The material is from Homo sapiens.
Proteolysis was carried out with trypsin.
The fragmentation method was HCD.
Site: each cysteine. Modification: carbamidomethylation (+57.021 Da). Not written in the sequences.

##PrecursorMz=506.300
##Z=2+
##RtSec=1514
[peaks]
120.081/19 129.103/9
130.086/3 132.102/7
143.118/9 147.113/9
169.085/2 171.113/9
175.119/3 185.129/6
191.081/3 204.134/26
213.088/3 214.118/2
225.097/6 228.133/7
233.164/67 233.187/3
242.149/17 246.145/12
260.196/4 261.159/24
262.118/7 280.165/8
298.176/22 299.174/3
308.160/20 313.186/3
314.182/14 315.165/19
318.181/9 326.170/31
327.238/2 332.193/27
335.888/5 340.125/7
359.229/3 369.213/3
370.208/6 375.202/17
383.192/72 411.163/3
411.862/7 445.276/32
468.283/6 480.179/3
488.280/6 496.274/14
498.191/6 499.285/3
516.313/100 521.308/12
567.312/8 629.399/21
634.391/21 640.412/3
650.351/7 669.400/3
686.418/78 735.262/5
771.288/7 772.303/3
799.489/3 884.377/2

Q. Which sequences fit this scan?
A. [Gln->pyro-Glu]-QTIGLALQGK (fairly confident)

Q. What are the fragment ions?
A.
- 147.11: y1
- 204.13: y2
- 332.19: y3
- 445.28: y4
- 516.31: y5
- 629.40: y6
- 686.42: y7
- 213.09: b2
- 326.17: b3
- 383.19: b4
- 496.27: b5
- 567.31: b6
- 129.10: y1-H2O
- 130.09: y1-NH3
- 314.18: y3-H2O
- 315.17: y3-NH3
- 499.29: y5-NH3
- 308.16: b3-H2O
- 298.18: a3
- 468.28: a5
- 143.12: int(IG-CO)
- 171.11: int(IG)
- 185.13: int(LA)
- 242.15: int(LQ)
- 313.19: int(ALQ)
- 370.21: int(ALQG)

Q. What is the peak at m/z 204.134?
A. That's y2 at m/z 204.134, in other words the last 2 residues (GK), charge 1+.